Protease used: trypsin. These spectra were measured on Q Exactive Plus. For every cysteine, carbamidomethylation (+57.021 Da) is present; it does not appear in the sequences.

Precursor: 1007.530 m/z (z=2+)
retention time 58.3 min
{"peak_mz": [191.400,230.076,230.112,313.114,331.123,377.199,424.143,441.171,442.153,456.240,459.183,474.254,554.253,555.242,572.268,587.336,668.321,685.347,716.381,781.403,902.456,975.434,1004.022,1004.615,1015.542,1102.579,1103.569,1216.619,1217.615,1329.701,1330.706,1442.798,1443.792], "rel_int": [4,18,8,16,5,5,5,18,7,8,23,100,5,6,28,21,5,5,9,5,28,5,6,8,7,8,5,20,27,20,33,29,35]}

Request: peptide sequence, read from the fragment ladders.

The neutral mass calculated from the precursor m/z 1007.530 and charge 2+ is 2013.045 Da.

From the C-terminus, the y series, with water plus one proton (19.018) as its origin:
y? 377.199: +358.181 = an unresolved gap
y? 474.254: +97.055 = P
y? 587.336: +113.082 = L/I
y? 716.381: +129.045 = E
y? 902.456: +186.075 = W
y? 1015.542: +113.086 = L/I
y? 1102.579: +87.037 = S
y? 1216.619: +114.040 = N
y? 1329.701: +113.082 = L/I
y? 1442.798: +113.097 = L/I
End of the y ladder to MH+: 571.25 = an unresolved gap

Reading from the N-terminal end, the b series starts at a proton (1.007):
b2 230.076: +229.069 = a gap that fits D + N (order open)
b3 331.123: +101.047 = T
b4 459.183: +128.060 = Q
b5 572.268: +113.085 = L/I
b6 685.347: +113.079 = L/I

The steps fix [229.069 Da]TQLLLNSLWELP[358.181 Da], where a mass stands for residues that they leave open. L is written for L/I.

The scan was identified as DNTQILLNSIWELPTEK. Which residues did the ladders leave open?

DN accounts for the 229.069 gap (calc. 229.070).
TEK accounts for the 358.181 gap (calc. 358.185).
Peptide mass: 2013.042 Da (calculated).

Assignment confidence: confident
Ions assigned: 474.254 -> y4, 1443.792 -> y12 M+1, 1442.798 -> y12, 572.268 -> b5, 902.456 -> y7, 1217.615 -> y10 M+1, 459.183 -> b4, 587.336 -> y5, 1216.619 -> y10, 1329.701 -> y11, 230.076 -> b2, 441.171 -> b4-H2O, 313.114 -> b3-H2O, 716.381 -> y6, 1102.579 -> y9, 230.112 -> internal-TQ, 456.240 -> y4-H2O, 1015.542 -> y8, 442.153 -> b4-NH3, 555.242 -> b5-NH3, 331.123 -> b3, 685.347 -> b6, 554.253 -> b5-H2O, 781.403 -> b7-NH3, 668.321 -> b6-NH3, 377.199 -> y3